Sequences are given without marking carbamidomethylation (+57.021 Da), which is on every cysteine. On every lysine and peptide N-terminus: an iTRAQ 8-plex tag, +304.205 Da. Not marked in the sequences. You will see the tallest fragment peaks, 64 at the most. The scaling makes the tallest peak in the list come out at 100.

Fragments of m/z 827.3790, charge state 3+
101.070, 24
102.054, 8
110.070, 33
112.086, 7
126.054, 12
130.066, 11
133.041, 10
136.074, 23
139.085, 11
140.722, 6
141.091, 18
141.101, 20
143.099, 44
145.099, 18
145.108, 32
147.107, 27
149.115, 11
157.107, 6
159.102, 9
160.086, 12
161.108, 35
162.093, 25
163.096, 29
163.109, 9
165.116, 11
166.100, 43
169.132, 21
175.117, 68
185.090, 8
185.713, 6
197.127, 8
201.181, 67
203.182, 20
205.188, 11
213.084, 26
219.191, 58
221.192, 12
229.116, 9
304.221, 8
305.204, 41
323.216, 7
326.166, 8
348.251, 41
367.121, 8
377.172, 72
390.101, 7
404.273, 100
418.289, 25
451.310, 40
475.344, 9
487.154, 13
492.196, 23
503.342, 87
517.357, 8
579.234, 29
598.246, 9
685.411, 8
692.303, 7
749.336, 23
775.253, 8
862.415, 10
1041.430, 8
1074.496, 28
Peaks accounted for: immonium Q 101.070, immonium E 102.054, immonium R-NH3 112.086, immonium C(cam) 133.041, y(1)-H2O 157.107, y(1) 175.117, internal PDL 326.166, y(3) 377.172, internal CGGD 390.101, b(1) 404.273, a(2) 475.344, internal PCGGD 487.154, y(4) 492.196, b(2) 503.342, y(5) 579.234, y(6) 692.303, y(7) 749.336, y(8) 862.415, y(10) 1074.496
Peptide call: VVPCGGDCQEPDLGLSN(+0.98)SDR
Estimated confidence: 90%
Close rivals: nothing close
Modified residues: deamidation on N17
Elemental formula: C93[13C]7H162N29[15N]O39S2
Backbone bonds with an ion: 10 of 19
Observed mass: 2479.115 Da

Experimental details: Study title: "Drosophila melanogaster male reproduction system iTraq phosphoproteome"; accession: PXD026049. organism=Drosophila melanogaster. Digestion was done with trypsin. Which instrument and fragmentation? Q Exactive HF and HCD.